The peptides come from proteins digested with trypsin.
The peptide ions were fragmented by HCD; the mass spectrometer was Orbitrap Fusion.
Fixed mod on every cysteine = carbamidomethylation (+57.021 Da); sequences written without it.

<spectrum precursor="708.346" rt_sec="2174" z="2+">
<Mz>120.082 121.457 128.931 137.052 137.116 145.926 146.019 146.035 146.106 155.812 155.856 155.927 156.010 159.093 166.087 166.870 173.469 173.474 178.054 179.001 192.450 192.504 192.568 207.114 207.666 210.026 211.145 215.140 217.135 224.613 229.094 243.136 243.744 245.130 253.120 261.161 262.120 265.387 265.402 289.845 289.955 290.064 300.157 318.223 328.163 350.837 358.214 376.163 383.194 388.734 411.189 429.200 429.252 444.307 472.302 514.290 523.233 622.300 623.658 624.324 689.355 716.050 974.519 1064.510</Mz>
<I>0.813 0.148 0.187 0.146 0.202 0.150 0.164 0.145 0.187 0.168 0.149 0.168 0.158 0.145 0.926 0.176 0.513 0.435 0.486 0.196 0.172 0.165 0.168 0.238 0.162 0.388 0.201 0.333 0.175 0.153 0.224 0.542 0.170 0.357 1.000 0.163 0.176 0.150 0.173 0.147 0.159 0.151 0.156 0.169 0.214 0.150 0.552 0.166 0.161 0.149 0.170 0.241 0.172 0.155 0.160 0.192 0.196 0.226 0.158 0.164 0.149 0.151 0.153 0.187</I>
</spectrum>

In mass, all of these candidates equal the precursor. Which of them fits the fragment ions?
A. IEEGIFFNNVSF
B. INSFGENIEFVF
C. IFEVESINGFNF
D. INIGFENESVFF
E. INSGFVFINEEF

A, IEEGIFFNNVSF. Number of matched b and y ions: 6 for A, 1 for B, 2 for C, 1 for D and 1 for E.

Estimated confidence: 99%
Fragment assignments: 166.087 [y1]; 253.120 [y2]; 243.136 [b2]; 429.200 [b4]; 689.355 [b6]; 1064.510 [b9]; 411.189 [b4-18]; 215.140 [a2]; 300.157 [int EGI]; 328.163 [int NNV]; 376.163 [int FNN]; 523.233 [int FFNN]; 120.082 [immonium F]